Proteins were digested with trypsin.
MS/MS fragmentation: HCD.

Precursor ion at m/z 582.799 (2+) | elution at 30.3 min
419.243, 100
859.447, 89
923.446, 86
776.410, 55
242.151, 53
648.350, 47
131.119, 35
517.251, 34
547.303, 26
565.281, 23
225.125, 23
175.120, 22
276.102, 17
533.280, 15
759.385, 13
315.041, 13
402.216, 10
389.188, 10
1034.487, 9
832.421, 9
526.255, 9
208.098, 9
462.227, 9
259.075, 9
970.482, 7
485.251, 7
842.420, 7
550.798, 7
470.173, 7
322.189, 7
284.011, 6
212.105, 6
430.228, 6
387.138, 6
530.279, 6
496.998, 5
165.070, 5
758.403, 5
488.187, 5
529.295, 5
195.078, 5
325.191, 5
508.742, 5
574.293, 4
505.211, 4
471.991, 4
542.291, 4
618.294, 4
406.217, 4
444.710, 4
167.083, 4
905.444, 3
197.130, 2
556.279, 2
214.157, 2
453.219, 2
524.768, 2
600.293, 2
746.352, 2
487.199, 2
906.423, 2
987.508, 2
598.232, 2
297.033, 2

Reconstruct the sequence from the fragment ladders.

Converting the precursor at m/z 582.799 (2+) to neutral mass gives 1163.583 Da.

y series (read from the C-terminus; start 19.018, water plus a proton):
y1 175.120: +156.102 = R
y2 322.189: +147.069 = F
y3 419.243: +97.054 = P
y4 547.303: +128.060 = Q
y5 648.350: +101.047 = T
y6 776.410: +128.060 = Q
y7 923.446: +147.036 = M(+15.99)
Gap from the last y ion to MH+: 241.14 = possibly L/I + Q (order not shown)

In the b series, reading runs from the N-terminus and begins at a proton (1.007):
b2 242.151: +241.144 = possibly L/I + Q (order not shown)
b3 389.188: +147.037 = M(+15.99)
b4 517.251: +128.063 = Q
b5 618.294: +101.043 = T
b6 746.352: +128.058 = Q
Between the last b ion and the whole peptide (MH+ - H2O): 400.23 = a gap, left open

Sequence with mass gaps: [241.144 Da]M[Oxidation]QTQPFR.

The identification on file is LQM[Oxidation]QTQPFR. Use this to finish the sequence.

LQ accounts for the 241.144 gap (calc. 241.143).
Peptide mass: 1163.576 Da (calculated).

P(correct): 0.99
Peaks accounted for: 175.12 y1+, 322.19 y2+, 419.24 y3+, 547.30 y4+, 648.35 y5+, 776.41 y6+, 923.45 y7+, 462.23 y7++, 526.26 y8++, 242.15 b2+, 389.19 b3+, 517.25 b4+, 618.29 b5+, 746.35 b6+, 402.22 y3-NH3+, 529.30 y4-H2O+, 530.28 y4-NH3+, 758.40 y6-H2O+, 759.39 y6-NH3+, 859.45 y7-CH4SO+, 906.42 y7-NH3+, 430.23 y7-CH4SO++, 453.22 y7-H2O++, 987.51 y8-CH4SO+, 1034.49 y8-NH3+, 225.13 b2-NH3+, 325.19 b3-CH4SO+, 214.16 a2+, 550.80 parent-CH4SO++, 276.10 QM[Oxidation] internal, 505.21 QM[Oxidation]QT internal